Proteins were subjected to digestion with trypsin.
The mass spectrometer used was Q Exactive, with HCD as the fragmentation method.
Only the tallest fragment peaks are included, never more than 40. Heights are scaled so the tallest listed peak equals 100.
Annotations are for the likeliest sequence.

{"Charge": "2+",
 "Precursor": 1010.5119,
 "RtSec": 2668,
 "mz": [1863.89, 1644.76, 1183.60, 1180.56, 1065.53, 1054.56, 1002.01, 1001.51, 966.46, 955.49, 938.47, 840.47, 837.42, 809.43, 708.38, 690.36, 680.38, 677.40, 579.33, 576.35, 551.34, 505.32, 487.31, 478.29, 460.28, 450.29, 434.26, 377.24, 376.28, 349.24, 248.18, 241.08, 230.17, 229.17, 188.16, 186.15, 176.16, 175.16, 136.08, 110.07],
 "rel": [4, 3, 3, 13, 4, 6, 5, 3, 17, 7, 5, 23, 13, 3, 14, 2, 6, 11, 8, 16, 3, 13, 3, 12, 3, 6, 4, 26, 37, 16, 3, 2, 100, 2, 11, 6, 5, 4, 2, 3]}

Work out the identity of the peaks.
y1 +K(+229.16) = 376.28, y2 +E = 505.32, y3 +A = 576.35, y4 +T = 677.40, y5 +Y = 840.47, y6 +D = 955.49, y7 +V = 1054.56, y8 +E = 1183.60, b1 +(+229.16)-F = 377.24, b2 +T = 478.29, b3 +T = 579.33, b4 +E = 708.38, b5 +E = 837.42, b6 +E = 966.46, b7 +V = 1065.53, b8 +D = 1180.56, b12 = 1644.76, y2-18 = 487.31, y6-17 = 938.47, b2-18 = 460.28, b4-18 = 690.36, a1 = 349.24, a2 = 450.29, a3 = 551.34, a4 = 680.38, a5 = 809.43, precursor-18^2 = 1001.51, Imm-Y = 136.08, whole tag = 230.17, precursor-18^2+i = 1002.01

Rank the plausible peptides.
(+229.16)-FTTEEEVDYTAEK(+229.16) (confidence 99%)

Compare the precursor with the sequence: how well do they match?
Computed m/z 1010.5118, giving +0.1 ppm error.

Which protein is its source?
Cysteine desulfurase (Nfs1, Q9Z1J3), residues 415 to 427; number of other genes with the same peptide: 1.

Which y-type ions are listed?
y1, y2, y3, y4, y5, y6, y7 and y8.